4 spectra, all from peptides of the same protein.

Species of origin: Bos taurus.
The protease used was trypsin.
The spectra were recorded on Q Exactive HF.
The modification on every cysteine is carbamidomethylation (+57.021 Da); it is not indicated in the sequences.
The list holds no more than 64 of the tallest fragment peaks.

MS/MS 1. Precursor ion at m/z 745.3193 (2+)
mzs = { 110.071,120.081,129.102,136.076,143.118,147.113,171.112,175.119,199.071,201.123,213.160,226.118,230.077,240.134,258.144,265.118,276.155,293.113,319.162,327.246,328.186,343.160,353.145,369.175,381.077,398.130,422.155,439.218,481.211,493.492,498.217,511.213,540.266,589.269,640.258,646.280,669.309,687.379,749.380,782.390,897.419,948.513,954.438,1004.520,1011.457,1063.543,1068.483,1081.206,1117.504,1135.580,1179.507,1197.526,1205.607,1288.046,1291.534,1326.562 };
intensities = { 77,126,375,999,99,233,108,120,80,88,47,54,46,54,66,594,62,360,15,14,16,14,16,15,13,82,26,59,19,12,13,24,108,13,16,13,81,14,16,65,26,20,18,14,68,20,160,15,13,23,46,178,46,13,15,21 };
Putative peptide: YEEGGGDLETYEK [0.99]
Explained peaks: 147.113: y1, 276.155: y2, 439.218: y3, 540.266: y4, 669.309: y5, 782.390: y6, 897.419: y7, 954.438: y8, 1011.457: y9, 1068.483: y10, 1197.526: y11, 1326.562: y12, 293.113: b2, 422.155: b3, 129.102: y1-H2O, 258.144: y2-H2O, 1179.507: y11-H2O, 265.118: a2, 230.077: internal GGD, 343.160: internal GGDL, 136.076: imm(Y)

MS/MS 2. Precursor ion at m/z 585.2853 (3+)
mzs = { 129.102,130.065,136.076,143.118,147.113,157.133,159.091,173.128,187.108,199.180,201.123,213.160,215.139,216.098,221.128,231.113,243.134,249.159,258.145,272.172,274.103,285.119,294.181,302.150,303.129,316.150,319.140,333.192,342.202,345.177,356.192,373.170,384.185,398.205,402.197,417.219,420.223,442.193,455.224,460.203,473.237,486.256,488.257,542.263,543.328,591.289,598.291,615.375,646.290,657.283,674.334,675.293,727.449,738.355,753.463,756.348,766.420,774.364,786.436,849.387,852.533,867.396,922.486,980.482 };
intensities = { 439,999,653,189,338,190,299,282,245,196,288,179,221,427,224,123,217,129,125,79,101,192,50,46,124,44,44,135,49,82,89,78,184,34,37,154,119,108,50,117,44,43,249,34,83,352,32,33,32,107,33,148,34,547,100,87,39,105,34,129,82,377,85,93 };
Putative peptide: SQSVASDVLEFGNSWK [0.99]
Explained peaks: 147.113: y1, 333.192: y2, 420.223: y3, 591.289: y5, 738.355: y6, 867.396: y7, 980.482: y8, 216.098: b2, 303.129: b3, 402.197: b4, 473.237: b5, 675.293: b7, 774.364: b8, 129.102: y1-H2O, 849.387: y7-H2O, 285.119: b3-H2O, 384.185: b4-H2O, 455.224: b5-H2O, 657.283: b7-H2O, 756.348: b8-H2O, 258.145: internal SVA, 274.103: internal ASD, 319.140: internal FGN, 342.202: internal VLE, 345.177: internal SVAS, 373.170: internal VASD, 159.091: imm(W)

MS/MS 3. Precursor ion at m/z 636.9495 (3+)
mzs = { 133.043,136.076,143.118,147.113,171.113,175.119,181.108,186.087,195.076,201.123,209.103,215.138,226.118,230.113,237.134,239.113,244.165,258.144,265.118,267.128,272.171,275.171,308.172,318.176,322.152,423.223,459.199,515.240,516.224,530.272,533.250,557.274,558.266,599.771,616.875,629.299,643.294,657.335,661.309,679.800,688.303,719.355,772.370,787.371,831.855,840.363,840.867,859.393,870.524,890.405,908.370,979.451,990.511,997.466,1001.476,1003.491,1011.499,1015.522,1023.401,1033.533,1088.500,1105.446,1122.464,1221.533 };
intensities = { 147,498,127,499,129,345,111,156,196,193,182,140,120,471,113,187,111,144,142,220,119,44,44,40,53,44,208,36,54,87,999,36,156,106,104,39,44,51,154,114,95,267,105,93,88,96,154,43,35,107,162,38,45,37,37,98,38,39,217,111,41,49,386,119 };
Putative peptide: TQSYAHVVDSCQPTCR [0.99]
Explained peaks: 175.119: y1, 533.250: y4, 267.128: y4(2+), 661.309: y5, 908.370: y7, 1023.401: y8, 1122.464: y9, 1221.533: y10, 679.800: y11(2+), 840.363: y14(2+), 230.113: b2, 688.303: b6, 787.371: b7, 1001.476: b9, 1088.500: b10, 515.240: y4-H2O, 516.224: y4-NH3, 643.294: y5-H2O, 322.152: y5-H2O(2+), 1105.446: y9-NH3, 831.855: y14-NH3(2+), 181.108: internal AH-CO, 209.103: internal AH, 226.118: internal QP, 237.134: internal HV, 308.172: internal AHV, 459.199: internal SYAH, 133.043: imm(C(cam)), 136.076: imm(Y), 840.867: y14(2+) M+1

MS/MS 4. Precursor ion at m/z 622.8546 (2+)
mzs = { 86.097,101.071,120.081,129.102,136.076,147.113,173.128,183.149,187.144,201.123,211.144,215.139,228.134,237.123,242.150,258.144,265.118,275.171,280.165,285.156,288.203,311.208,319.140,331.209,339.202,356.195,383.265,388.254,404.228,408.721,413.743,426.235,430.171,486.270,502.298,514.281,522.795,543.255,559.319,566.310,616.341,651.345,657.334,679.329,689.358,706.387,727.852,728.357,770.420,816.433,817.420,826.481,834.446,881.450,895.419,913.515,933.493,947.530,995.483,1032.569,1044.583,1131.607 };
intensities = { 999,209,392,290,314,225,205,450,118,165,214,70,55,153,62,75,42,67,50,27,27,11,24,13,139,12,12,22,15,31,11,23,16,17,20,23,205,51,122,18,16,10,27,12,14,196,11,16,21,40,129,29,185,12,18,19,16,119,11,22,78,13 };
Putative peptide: LSPLQFGNLQK [0.99]
Explained peaks: 147.113: y1, 275.171: y2, 388.254: y3, 502.298: y4, 559.319: y5, 280.165: y5(2+), 706.387: y6, 834.446: y7, 947.530: y8, 1044.583: y9, 522.795: y9(2+), 1131.607: y10, 566.310: y10(2+), 201.123: b2, 129.102: y1-H2O, 258.144: y2-NH3, 689.358: y6-NH3, 817.420: y7-NH3, 514.281: y9-NH3(2+), 173.128: a2, 183.149: internal PL-CO, 211.144: internal PL, 228.134: internal NL, 242.150: internal LQ, 285.156: internal GNL, 319.140: internal FGN, 339.202: internal PLQ, 356.195: internal NLQ, 426.235: internal SPLQ, 486.270: internal PLQF, 657.334: internal PLQFGN, 86.097: imm(L/I), 101.071: imm(Q), 120.081: imm(F)

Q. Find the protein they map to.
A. Mucin-5B (MUC5B, F2FB42).